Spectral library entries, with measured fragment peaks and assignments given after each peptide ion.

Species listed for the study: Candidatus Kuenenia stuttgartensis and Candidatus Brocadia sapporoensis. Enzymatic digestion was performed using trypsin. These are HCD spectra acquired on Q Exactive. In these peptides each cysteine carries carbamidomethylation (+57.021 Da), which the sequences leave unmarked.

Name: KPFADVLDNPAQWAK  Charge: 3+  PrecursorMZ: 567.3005
• 120.082 491 [F immonium]
• 129.103 825 [y1-H2O]
• 130.066 147
• 130.087 257 [y1-NH3]
• 136.076 218
• 141.103 135 [int PA-CO]
• 147.113 418 [y1]
• 157.134 146
• 159.092 229 [W immonium]
• 169.098 143 [int PA]
• 175.120 174
• 185.129 204
• 185.165 89
• 186.124 116
• 191.069 115
• 200.104 106 [int AQ]
• 201.124 113 [y2-NH3]
• 217.134 117 [int PF-CO]
• 218.151 200 [y2]
• 226.156 157 [b2]
• 229.119 139 [int LD]
• 233.166 219
• 245.130 125 [int PF]
• 248.162 88
• 249.088 217
• 297.158 337 [int PAQ]
• 316.167 97 [int PFA]
• 350.694 473 [y6++]
• 355.213 100 [b3-H2O]
• 373.227 85 [b3]
• 386.183 144 [int AQW]
• 390.689 190
• 404.231 303 [y3]
• 413.168 95
• 427.759 85
• 431.194 399 [int PFAD]
• 433.207 120 [int FADV]
• 447.258 126
• 483.237 103 [int PAQW]
• 502.268 93
• 514.281 127 [y4-H2O]
• 515.265 190 [y4-NH3]
• 526.255 99
• 530.266 146 [int PFADV]
• 532.291 224 [y4]
• 541.278 116 [b5-H2O]
• 554.274 99 [int PAQWA]
• 559.290 359 [b5]
• 560.345 102
• 587.801 133
• 603.325 352 [y5]
• 624.315 85
• 630.364 146 [a6]
• 631.379 261
• 658.360 999 [b6]
• 700.381 750 [y6]
• 711.373 149
• 744.464 233
• 771.445 170 [b7]
• 855.507 99
• 858.424 290
• 872.531 89
• 886.470 221 [b8]
• 1000.515 97 [b9]
Confidence: 0.99